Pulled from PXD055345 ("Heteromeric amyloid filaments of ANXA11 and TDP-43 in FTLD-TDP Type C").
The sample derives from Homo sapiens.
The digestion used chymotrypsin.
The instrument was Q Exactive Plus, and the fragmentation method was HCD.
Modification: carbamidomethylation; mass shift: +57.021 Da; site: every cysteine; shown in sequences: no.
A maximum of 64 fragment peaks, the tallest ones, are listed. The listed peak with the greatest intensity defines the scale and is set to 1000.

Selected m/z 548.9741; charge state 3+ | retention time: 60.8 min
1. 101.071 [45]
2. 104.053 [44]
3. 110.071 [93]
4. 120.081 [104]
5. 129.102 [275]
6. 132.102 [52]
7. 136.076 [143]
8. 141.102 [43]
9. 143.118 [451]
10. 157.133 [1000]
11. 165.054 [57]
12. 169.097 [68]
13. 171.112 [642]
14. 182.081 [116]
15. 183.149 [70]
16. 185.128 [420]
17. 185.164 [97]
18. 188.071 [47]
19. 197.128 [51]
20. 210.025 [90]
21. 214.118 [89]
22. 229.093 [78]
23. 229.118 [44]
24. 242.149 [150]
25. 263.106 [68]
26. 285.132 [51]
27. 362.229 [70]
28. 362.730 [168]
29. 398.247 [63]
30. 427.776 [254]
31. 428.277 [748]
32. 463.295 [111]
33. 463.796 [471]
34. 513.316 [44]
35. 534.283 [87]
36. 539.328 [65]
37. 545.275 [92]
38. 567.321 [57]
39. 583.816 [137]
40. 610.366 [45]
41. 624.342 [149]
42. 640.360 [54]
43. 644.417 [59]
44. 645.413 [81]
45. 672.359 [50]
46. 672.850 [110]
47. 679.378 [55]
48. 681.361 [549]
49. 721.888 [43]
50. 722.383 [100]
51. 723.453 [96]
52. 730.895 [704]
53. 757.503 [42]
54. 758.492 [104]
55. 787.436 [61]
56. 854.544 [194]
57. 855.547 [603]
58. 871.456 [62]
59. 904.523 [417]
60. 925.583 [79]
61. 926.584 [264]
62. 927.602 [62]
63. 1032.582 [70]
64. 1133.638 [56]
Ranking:
* ALVNNTQPKRIDLY - very strong
Modified residues: none
Chemical formula: C73H121N21O22
Monoisotopic mass: 1643.8995 Da
Mass error: +0.6 ppm
Share of listed intensity explained: 40%
Backbone bonds with an ion: 9 of 13
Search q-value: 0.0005
From protein: Superkiller complex protein 3 (SKIC3, Q6PGP7)
Species: Homo sapiens
Neutral mass: 1643.900 Da
Stretches of unproven order: P8-K9, R10-L13
Identified fragments: 101.07: imm. Q; 136.08: imm. Y; 157.13: a2; 182.08: y1; 185.13: b2; 513.32: internal KRID; 567.32: y9(2+); 610.37: internal PKRID; 624.34: y10(2+); 672.36: y11-18(2+); 672.85: y11-17(2+); 679.38: y5; 681.36: y11(2+); 721.89: y12-18(2+); 722.38: y12-17(2+); 723.45: internal PKRIDL; 730.90: y12(2+); 787.44: y13(2+); 904.52: y7; 1032.58: y8; 1133.64: y9